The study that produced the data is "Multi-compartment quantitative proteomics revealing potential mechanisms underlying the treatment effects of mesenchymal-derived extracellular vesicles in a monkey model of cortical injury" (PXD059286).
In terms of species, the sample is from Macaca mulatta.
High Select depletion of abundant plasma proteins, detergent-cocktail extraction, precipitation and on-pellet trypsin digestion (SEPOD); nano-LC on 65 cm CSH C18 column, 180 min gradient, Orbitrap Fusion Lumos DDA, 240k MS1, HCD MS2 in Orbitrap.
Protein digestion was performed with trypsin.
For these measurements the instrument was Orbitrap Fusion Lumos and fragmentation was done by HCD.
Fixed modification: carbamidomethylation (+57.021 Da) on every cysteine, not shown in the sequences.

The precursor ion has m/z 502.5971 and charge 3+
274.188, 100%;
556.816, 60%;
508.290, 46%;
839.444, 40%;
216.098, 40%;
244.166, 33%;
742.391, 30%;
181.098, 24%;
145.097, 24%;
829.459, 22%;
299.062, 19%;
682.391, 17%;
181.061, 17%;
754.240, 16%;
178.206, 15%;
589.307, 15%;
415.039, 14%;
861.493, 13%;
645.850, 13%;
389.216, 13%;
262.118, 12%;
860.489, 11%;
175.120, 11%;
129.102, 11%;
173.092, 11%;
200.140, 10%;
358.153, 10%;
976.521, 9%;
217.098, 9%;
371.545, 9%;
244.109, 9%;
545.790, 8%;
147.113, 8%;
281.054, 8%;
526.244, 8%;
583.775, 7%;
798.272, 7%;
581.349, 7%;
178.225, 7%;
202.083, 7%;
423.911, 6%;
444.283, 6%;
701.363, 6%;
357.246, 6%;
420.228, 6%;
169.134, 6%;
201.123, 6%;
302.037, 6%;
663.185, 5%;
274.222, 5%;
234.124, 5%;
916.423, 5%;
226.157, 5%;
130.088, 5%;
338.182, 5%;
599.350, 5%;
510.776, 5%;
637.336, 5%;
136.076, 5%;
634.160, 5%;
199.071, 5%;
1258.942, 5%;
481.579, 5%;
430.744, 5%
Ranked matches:
- SQLSNFFTHSLPK (99%)
Modified residues: none
Explained intensity: 25%
Bond coverage: 10 of 12
Protein: Histidine-rich glycoprotein (HRG, F6ZZL9)
Measured neutral mass: 1504.769 Da
Fragment annotation: 129.10 (y(1)-H2O); 130.09 (y(1)-NH3); 147.11 (y(1)); 199.07 (b(2)-NH3); 216.10 (b(2)); 226.16 (y(2)-H2O); 244.17 (y(2)); 338.18 (internal-HSL); 357.25 (y(3)); 444.28 (y(4)); 545.79 (y(9)^2); 589.31 (y(10)^2); 637.34 (y(11)-NH3^2); 645.85 (y(11)^2); 682.39 (y(6)); 701.36 (y(12)-NH3^2); 829.46 (y(7)); 976.52 (y(8))